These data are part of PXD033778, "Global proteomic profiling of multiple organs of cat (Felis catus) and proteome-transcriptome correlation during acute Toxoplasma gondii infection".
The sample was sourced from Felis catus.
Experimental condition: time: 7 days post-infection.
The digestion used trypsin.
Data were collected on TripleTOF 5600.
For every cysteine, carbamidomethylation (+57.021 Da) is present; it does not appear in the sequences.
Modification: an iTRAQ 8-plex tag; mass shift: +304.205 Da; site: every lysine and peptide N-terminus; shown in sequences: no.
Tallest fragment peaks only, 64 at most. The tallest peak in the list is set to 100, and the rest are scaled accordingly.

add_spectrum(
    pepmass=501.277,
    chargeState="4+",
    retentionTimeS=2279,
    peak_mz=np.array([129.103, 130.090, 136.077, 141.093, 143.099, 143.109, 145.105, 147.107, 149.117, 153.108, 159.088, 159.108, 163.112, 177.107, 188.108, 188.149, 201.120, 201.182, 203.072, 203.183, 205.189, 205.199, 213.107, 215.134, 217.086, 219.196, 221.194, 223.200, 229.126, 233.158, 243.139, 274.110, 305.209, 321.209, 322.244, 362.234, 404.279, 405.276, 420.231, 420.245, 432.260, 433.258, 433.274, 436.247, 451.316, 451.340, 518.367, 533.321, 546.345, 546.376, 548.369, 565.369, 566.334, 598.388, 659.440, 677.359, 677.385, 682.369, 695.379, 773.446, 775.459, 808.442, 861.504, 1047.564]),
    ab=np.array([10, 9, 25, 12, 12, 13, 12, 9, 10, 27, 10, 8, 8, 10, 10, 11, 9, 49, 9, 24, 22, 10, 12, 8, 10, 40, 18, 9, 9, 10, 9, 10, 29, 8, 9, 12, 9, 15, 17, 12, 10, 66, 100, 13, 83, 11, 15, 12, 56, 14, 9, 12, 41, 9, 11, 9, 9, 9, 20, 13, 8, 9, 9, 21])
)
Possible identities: {"QLLDSEGFLEDK": "firm"}
Formula: C75[13C]14H144N20[15N]2O29
Theoretical neutral mass: 2001.0880 Da
Taxon: Felis catus
Measured neutral mass: 2001.079 Da
Order not fixed by the main ion series: D4-S5, E6-G7, F8-L9
Peaks accounted for:
a_1	405.276
b_1	433.274
y_1	451.316
a_2	518.367
b_2	546.345
y_2	566.334
b_3	659.440
y_3-H2O	677.385
y_3	695.379
b_5	861.504
b_7	1047.564